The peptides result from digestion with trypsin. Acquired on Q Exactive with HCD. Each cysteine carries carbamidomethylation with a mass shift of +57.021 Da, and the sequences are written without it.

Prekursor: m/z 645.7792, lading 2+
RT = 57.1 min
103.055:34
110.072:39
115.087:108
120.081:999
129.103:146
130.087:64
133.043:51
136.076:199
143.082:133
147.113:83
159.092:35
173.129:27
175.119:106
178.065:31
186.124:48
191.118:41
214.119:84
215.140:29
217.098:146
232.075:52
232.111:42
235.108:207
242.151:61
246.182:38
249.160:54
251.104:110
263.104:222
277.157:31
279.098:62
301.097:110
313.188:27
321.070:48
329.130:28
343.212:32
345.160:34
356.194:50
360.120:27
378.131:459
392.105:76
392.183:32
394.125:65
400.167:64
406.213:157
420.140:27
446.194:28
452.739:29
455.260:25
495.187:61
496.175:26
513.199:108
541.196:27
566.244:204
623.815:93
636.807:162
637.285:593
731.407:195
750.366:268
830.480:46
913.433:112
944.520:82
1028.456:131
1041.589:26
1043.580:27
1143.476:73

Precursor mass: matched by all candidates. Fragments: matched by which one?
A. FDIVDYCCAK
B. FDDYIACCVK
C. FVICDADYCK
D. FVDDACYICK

(B)
Count of matched b and y ions: 4 for A, 12 for B, 2 for C and 2 for D.

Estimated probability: 99%
Interpreted peaks: 147.113: y1; 246.182: y2; 406.213: y3; 566.244: y4; 637.285: y5; 750.366: y6; 913.433: y7; 1028.456: y8; 1143.476: y9; 263.104: b2; 378.131: b3; 541.196: b4; 129.103: y1-H2O; 130.087: y1-NH3; 360.120: b3-H2O; 235.108: a2; 513.199: a4; 232.075: int AC; 249.160: int YI-CO; 251.104: int DY-CO; 277.157: int YI; 279.098: int DY; 321.070: int CC; 345.160: int IAC; 392.105: int ACC; 392.183: int DYI; 394.125: int DDY; 420.140: int CCV; 120.081: immonium F; 133.043: immonium C(cam); 136.076: immonium Y